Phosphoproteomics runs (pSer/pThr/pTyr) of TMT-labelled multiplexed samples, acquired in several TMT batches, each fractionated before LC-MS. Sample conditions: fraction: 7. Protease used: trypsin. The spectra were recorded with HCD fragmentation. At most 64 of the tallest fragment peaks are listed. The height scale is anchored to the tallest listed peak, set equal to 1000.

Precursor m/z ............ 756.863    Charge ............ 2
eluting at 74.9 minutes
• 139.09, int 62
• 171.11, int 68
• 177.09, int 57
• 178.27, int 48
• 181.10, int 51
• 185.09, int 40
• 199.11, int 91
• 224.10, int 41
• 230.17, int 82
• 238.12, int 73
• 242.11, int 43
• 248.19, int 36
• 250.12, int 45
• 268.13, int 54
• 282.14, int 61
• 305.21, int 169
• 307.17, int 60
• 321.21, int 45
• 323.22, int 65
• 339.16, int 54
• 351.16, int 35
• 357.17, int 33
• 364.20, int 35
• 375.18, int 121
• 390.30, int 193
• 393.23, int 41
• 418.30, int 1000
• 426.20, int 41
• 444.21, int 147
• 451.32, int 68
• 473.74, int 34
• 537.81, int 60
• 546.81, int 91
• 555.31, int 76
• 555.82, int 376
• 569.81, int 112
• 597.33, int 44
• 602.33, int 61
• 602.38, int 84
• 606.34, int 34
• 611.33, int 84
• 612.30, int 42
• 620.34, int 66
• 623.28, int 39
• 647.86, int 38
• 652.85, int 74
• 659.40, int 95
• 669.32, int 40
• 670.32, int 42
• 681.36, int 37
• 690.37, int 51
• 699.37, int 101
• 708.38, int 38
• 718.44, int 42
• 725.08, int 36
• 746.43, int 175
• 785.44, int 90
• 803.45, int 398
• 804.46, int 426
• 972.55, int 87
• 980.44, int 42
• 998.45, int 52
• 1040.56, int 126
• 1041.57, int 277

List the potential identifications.
(+304.21)-LPSGSGPAS(+79.97)PTTG (confident, 99%)

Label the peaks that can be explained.
171.11 internal-PT-CO, 177.09 y2, 181.10 internal-PT-H2O, 185.09 internal-PS, 199.11 internal-PT, 224.10 internal-PSG-H2O, 242.11 internal-PSG, 305.21 cleaved tag, 357.17 y4-H2O, 375.18 y4, 390.30 a1, 418.30 b1, 444.21 y5-H3PO4, 602.38 b3, 612.30 y7-H3PO4, 659.40 b4, 669.32 y8-H3PO4, 718.44 a5, 746.43 b5, 785.44 b6-H2O, 803.45 b6, 1040.56 b9-H3PO4